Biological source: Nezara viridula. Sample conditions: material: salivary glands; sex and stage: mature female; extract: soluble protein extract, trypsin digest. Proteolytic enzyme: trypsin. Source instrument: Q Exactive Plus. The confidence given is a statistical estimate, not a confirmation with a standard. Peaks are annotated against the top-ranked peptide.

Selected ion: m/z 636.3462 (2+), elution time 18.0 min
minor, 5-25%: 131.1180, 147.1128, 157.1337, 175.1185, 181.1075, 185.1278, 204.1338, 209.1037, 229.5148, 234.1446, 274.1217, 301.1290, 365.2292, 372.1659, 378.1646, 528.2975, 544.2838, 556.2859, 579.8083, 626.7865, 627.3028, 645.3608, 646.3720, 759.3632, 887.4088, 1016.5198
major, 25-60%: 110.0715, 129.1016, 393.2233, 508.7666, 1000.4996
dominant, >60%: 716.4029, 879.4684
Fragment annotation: imm H 110.0715, a2 157.1337, y1 175.1185, int AH-CO 181.1075, b2 185.1278, int AH 209.1037, int HY 301.1290, a4 365.2292, int AHY 372.1659, b4 393.2233, y9++ 508.7666, y10++ 544.2838, b5 556.2859, y11++ 579.8083, y6 645.3608, y7 716.4029, y8 879.4684, y9 1016.5198
Assignment: LAAHYASQAALR, probability 99%
Modified residues: none
Calculated monoisotopic mass: 1270.6782 Da
Precursor error: -0.3 ppm
Backbone bonds with an ion: 7 of 11
Species: Nezara viridula
Neutral mass: 1270.678 Da